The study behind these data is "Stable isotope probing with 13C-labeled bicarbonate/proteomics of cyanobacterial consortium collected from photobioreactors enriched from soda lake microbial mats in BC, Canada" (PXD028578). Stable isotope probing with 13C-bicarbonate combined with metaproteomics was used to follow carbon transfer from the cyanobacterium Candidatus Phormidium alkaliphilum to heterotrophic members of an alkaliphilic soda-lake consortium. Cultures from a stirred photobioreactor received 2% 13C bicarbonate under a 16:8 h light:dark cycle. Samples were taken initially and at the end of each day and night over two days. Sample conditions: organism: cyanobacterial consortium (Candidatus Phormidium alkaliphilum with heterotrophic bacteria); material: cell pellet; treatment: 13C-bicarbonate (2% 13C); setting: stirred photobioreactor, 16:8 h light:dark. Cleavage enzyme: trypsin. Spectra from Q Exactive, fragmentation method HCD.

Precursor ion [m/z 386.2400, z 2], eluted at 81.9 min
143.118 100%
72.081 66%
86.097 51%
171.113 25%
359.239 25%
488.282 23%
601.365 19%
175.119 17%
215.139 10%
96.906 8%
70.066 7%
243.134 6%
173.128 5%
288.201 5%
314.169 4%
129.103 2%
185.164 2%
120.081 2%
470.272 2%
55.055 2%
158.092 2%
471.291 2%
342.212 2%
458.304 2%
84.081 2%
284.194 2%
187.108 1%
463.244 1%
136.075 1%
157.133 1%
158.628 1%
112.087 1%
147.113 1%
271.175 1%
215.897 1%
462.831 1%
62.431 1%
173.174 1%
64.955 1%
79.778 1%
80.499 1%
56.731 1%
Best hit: GILEAIR - 0.90; else GLLEAIR - 0.10
Theoretical neutral mass: 770.4650 Da
Precursor mass error: +0.5 ppm
Order not fixed by the main ion series: G1-I2
Annotation for the leading candidate:
86.097  imm L/I
112.087  imm R-NH3
143.118  a(2)
158.092  y(1)-NH3
171.113  b(2)
175.119  y(1)
215.139  int. LE-CO
243.134  int. LE
271.175  y(2)-NH3
284.194  b(3)
288.201  y(2)
314.169  int. LEA
342.212  y(3)-NH3
359.239  y(3)
470.272  y(4)-H2O
488.282  y(4)
601.365  y(5)